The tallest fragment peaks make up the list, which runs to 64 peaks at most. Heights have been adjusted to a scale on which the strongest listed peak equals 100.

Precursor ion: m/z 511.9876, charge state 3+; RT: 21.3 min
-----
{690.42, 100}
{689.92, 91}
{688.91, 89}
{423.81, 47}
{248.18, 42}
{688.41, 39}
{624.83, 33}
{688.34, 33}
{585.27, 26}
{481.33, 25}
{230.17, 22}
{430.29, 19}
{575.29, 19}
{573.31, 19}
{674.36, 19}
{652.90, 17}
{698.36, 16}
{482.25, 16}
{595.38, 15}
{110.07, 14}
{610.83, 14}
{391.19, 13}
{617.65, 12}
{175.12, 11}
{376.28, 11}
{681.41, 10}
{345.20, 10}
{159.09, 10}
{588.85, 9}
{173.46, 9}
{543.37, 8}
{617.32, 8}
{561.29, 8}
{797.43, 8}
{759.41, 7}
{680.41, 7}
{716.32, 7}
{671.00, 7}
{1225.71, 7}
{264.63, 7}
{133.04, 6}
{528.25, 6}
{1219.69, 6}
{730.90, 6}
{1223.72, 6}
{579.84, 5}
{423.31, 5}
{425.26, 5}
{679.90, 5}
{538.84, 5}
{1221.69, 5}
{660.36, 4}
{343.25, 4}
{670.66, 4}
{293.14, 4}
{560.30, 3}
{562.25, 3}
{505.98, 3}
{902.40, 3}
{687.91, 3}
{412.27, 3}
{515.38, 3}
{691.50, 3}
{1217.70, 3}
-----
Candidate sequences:
#1 (tmt)-DLDDLK(tmt)K(tmt) (0.98)
Formula: C60[13C]12H123N12[15N]3O20
Calculated mass: 1532.9382 Da
Error: +1.8 ppm
Bond coverage: 5 of 6
Protein: Sodium/potassium-transporting ATPase subunit alpha-3 (ATP1A3, P13637)
Position in protein: 21-27
Organism: Homo sapiens
Measured neutral mass: 1532.941 Da
Annotation:
423.81,y3^2
688.34,b4
481.33,y4^2
230.17,whole tag
430.29,a2
573.31,b3
595.38,y6^2
376.28,y1
345.20,b1
579.84,b6^2
538.84,y5^2
505.98,p-H2O^3

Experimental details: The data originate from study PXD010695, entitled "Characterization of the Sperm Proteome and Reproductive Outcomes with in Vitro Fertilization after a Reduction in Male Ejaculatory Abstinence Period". The biological source of the sample is Homo sapiens. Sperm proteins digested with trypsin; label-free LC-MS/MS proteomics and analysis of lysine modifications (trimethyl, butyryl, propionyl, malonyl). Conditions of this sample: material: sperm from semen; clinical group: normal. Protease: trypsin. MS/MS on Orbitrap Fusion, fragmentation by HCD.